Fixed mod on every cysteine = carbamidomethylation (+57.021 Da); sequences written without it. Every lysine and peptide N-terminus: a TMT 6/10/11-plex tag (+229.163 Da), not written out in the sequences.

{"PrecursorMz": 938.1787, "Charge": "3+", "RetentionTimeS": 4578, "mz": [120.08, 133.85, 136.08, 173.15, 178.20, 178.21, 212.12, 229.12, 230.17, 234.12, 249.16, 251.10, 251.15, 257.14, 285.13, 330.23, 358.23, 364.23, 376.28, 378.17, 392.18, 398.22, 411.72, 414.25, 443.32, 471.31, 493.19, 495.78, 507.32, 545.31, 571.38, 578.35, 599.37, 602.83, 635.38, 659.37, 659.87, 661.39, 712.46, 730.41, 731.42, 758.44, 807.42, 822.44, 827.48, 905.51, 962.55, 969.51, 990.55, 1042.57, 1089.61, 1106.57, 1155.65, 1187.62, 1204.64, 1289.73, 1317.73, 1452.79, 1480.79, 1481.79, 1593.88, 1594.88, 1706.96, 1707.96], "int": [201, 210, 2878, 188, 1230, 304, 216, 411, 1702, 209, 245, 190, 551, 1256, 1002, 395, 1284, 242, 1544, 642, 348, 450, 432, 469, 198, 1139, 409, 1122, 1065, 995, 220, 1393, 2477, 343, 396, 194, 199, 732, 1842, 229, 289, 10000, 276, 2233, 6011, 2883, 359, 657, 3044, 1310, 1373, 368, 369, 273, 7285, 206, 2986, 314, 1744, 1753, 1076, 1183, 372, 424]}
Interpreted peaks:
- y1, 376.28
- y2, 507.32
- y3, 578.35
- y5, 822.44
- y5^2, 411.72
- y6, 969.51
- y7, 1106.57
- b1, 358.23
- b2, 471.31
- b3, 599.37
- b4, 712.46
- b5, 827.48
- b6, 990.55
- b7, 1089.61
- b8, 1204.64
- b9, 1317.73
- b10, 1480.79
- b11, 1593.88
- b12, 1706.96
- y4-CH4SO, 661.39
- y5-CH4SO, 758.44
- y6-CH4SO, 905.51
- y7-CH4SO, 1042.57
- y8-CH4SO, 1155.65
- b8-NH3, 1187.62
- a1, 330.23
- a2, 443.32
- a3, 571.38
- a6, 962.55
- a9, 1289.73
- a10, 1452.79
- int. LD, 229.12
- int. IH, 251.15
- int. HF-CO, 257.14
- int. HF, 285.13
- int. LIH, 364.23
- int. DYV, 378.17
- int. LDY, 392.18
- int. IHF, 398.22
- int. DYVD, 493.19
- Imm-F, 120.08
- Imm-Y, 136.08
- tag ion, 230.17
- b10+i, 1481.79
- b11+i, 1594.88
- b12+i, 1707.96
Proposed peptides: {"QLQLDYVDLYLIHFPM(ox)AMK": "98%"}
Modified residues: oxidation on M16; Cleavages seen: 17 of 18; Source protein: Estradiol 17 beta-dehydrogenase 5 (Akr1c6, P70694); Residues: 105-123; Precursor neutral mass: 2811.514 Da; Residues the ladder does not order: P15-M16

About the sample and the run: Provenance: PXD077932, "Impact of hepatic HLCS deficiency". Derived from Mus musculus. Sample details: run type: fraction series; material: liver; genotype: Hlcs floxed; time: 24 h fasted; tmt mix: eGFP-injected control and iCre-injected Hlcs liver knockout; fraction: 11. The sample was digested using trypsin. Spectra from Orbitrap Fusion Lumos, fragmentation method HCD.